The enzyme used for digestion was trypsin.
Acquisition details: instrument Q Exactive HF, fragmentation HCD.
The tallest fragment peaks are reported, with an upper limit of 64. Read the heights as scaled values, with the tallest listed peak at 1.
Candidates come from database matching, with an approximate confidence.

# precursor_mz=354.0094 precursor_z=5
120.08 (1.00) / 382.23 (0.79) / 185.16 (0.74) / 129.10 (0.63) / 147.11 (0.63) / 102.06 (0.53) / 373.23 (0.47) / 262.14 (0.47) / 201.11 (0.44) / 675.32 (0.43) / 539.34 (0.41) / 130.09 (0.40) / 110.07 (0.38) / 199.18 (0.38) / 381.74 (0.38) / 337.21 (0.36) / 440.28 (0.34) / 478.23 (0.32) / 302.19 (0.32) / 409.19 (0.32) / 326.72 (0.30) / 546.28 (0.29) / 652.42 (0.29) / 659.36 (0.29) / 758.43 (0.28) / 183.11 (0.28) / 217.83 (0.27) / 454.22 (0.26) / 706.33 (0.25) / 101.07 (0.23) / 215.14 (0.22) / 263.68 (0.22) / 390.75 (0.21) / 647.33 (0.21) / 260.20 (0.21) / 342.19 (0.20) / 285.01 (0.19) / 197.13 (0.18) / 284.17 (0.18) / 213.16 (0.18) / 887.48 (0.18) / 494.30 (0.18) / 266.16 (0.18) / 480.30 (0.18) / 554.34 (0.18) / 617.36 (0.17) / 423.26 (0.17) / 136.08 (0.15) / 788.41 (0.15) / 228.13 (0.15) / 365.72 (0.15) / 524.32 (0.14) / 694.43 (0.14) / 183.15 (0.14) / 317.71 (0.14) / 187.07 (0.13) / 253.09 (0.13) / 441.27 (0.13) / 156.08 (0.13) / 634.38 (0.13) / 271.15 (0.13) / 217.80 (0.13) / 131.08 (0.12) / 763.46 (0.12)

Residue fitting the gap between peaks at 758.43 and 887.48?
Between the peaks lies a gap of 129.05, matching glutamate (E), for which the residue mass is 129.04.

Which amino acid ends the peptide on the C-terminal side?
Lysine (K)

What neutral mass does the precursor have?
Multiplying (m/z − 1.00728) by 5 gives a neutral mass of 1765.011 Da.

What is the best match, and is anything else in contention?
VIGRGAFGEVQLVRHK
Estimated confidence: 99%

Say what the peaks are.
imm Q at 101.07; imm E at 102.06; imm H at 110.07; imm F at 120.08; y1-H2O at 129.10; y1-NH3 at 130.09; y1 at 147.11; a2 at 185.16; b2 at 213.16; y2-H2O at 266.16; y2 at 284.17; y5++ at 326.72; internal GRGA at 342.19; y6-NH3++ at 382.23; y6++ at 390.75; y3 at 440.28; y4 at 539.34; b6 at 554.34; y5 at 652.42; b8 at 758.43; y6-NH3 at 763.46; b9 at 887.48

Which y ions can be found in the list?
y1, y2, y3, y4, y5 and y6.